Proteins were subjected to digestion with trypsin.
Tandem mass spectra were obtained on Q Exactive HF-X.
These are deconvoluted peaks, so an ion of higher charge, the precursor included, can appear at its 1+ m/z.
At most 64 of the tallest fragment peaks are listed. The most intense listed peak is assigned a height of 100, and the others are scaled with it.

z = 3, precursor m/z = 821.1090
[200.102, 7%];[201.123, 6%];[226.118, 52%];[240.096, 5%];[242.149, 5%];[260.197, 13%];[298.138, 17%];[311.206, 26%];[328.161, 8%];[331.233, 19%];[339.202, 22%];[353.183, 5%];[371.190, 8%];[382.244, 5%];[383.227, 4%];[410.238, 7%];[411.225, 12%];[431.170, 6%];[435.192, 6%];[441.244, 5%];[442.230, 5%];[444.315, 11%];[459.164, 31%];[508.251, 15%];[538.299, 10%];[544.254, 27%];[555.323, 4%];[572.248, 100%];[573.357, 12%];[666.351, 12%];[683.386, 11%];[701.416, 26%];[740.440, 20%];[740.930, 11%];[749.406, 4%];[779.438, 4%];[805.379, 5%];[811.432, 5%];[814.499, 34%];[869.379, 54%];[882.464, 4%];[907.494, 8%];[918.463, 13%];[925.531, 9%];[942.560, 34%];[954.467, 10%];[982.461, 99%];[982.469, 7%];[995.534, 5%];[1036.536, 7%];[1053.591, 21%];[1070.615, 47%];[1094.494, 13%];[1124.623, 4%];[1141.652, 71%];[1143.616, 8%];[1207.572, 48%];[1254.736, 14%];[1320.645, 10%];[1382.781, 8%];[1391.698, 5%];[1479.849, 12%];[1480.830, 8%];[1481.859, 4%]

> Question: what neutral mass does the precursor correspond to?
Computed: 2460.305 Da. Method: (m/z − 1.00728) × 3.

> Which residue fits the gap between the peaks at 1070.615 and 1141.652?
That is a gap of 71.037, so it matches alanine (A) (residue mass 71.037).

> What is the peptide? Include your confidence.
SSM[Oxidation]HIPAEIPGAIAQQIQELAIK (firm)

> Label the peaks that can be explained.
572.25 (b5) | 1141.65 (y10) | 869.38 (b8) | 226.12 (int. PGA) | 1207.57 (b12) | 1070.62 (y9) | 942.56 (y8) | 814.50 (y7) | 459.16 (b4) | 544.25 (a5) | 701.42 (y6) | 339.20 (int. IPGA) | 1053.59 (y9-17) | 331.23 (y3) | 298.14 (int. PAE) | 508.25 (b5-64) | 1254.74 (y11) | 260.20 (y2) | 918.46 (b9-64) | 1479.85 (y14) | 573.36 (y5) | 411.23 (int. IPAE) | 444.32 (y4) | 683.39 (y13-17^2+) | 538.30 (int. PGAIAQ) | 954.47 (a9) | 1320.65 (b13) | 925.53 (y8-17) | 371.19 (int. IQE) | 328.16 (int. AQQ) | 410.24 (int. PGAIA) | 982.47 (b9) | 200.10 (int. AQ) | 431.17 (a4) | 435.19 (b8^2+) | 441.24 (int. IAQQ) | 442.23 (int. QELA) | 242.15 (int. QI) | 805.38 (b8-64) | 353.18 (int. IQE-18) | 1391.70 (b14) | 1124.62 (y10-17)

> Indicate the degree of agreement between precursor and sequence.
With a calculated m/z of 821.1088, the error comes to +0.2 ppm.

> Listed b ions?
b4, b5, b8, b9, b12, b13 and b14.